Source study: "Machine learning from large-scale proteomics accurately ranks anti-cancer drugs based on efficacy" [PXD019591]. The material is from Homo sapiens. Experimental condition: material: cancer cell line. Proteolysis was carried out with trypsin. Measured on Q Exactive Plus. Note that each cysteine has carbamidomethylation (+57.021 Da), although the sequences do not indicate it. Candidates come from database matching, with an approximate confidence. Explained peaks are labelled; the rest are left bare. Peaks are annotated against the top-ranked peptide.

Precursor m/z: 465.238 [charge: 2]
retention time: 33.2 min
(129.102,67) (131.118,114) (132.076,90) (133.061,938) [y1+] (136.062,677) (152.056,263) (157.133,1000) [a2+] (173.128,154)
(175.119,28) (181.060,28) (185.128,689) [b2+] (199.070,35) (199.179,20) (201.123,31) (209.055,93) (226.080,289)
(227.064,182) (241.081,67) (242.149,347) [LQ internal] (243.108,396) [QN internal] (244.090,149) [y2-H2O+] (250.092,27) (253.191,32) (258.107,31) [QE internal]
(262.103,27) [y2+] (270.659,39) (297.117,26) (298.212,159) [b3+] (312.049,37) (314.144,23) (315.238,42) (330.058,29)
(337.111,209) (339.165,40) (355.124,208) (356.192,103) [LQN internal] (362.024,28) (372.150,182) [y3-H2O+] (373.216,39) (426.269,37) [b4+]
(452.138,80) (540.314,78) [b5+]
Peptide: AILQNQEN
Assignment confidence: very high
Alternative assignments: none
Mods: none | Chemical formula: C38H64N12O15 | Bonds covered: 6 of 7 | From protein: DNA dC->dU-editing enzyme APOBEC-3G (APOBEC3G, Q9HC16) | Protein positions: 377-384 | Species: Homo sapiens | Measured neutral mass: 928.461 Da